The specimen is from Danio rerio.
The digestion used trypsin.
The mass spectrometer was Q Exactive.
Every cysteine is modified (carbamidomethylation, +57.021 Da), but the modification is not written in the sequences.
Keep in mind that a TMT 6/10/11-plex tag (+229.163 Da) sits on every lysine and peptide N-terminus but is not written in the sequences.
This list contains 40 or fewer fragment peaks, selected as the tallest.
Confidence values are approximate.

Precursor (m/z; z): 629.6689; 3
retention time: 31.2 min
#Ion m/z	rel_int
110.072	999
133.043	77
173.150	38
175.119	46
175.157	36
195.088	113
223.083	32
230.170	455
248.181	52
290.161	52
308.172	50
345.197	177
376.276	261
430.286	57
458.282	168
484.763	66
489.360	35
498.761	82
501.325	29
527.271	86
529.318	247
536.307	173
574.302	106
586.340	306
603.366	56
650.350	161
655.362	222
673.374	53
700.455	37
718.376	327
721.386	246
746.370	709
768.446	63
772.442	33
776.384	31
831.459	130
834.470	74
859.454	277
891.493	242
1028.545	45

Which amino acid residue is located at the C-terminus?
K, that is, lysine.

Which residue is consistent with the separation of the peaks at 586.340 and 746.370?
The observed gap, 160.030, agrees with the residue mass of cysteine (C) with carbamidomethylation, 160.031.

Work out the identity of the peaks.
376.276 -> y1, 536.307 -> y2, 650.350 -> y3, 721.386 -> y4, 834.470 -> y5, 891.493 -> y6, 1028.545 -> y7, 345.197 -> b1, 458.282 -> b2, 529.318 -> b3, 586.340 -> b4, 746.370 -> b5, 859.454 -> b6, 498.761 -> b7++, 527.271 -> b8++, 430.286 -> a2, 501.325 -> a3, 718.376 -> a5, 831.459 -> a6, 195.088 -> internal-HG, 308.172 -> internal-IHG, 110.072 -> imm. H, 133.043 -> imm. C(cam), 230.170 -> intact tag

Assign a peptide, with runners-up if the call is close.
DLAGCIHGLANCK (0.99)
Likely also present: SQEVVQLGDPNIK (3+, m/z 629.03): 489.360 -> y2, 574.302 -> b3, 673.374 -> b4, 700.455 -> y4, 772.442 -> b5